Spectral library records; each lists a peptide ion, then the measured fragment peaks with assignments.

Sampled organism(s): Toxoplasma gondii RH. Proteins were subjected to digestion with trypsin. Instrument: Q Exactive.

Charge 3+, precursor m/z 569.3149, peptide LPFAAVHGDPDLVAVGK
129.103(1000) <y1-H2O>
159.113(937)
120.081(927) <imm F>
204.135(587) <y2>
217.082(427)
217.134(398)
173.129(388)
159.092(387)
175.120(344)
530.307(336)
130.087(302) <y1-NH3>
183.150(301) <a2>
147.113(295) <y1>
189.088(283)
374.246(283) <y4>
128.107(275)
136.076(260)
700.324(255)
798.471(233) <y8>
211.145(229) <b2>
187.108(229) <y2-NH3>
245.130(228)
937.373(224)
201.124(216)
387.204(214) <internal PFAA>
210.026(210)
290.151(206) <internal FAA>
1107.565(199) <y11>
554.291(199) <y11 2+>
303.205(198) <y3>
722.375(184)
186.124(181) <y2-H2O>
823.325(175)
130.066(172)
637.252(172)
551.260(168)
316.169(166)
1120.535(160) <b11>
326.171(159) <internal PDL>
310.116(157) <internal HGD>
643.392(153)
970.517(153) <y10>
674.870(149) <y14 2+>
496.270(144)
1023.493(143)
216.099(142)
1007.450(131)
425.030(90)
698.334(90)
398.196(89)
219.113(88)
748.895(87)
143.118(85)
263.140(85)
178.054(85)
904.438(84)
603.809(84)
848.425(80)
1038.417(75)
647.391(73)
126.055(72)
734.344(71)
195.089(70)
199.179(70)
Posterior probability: 99%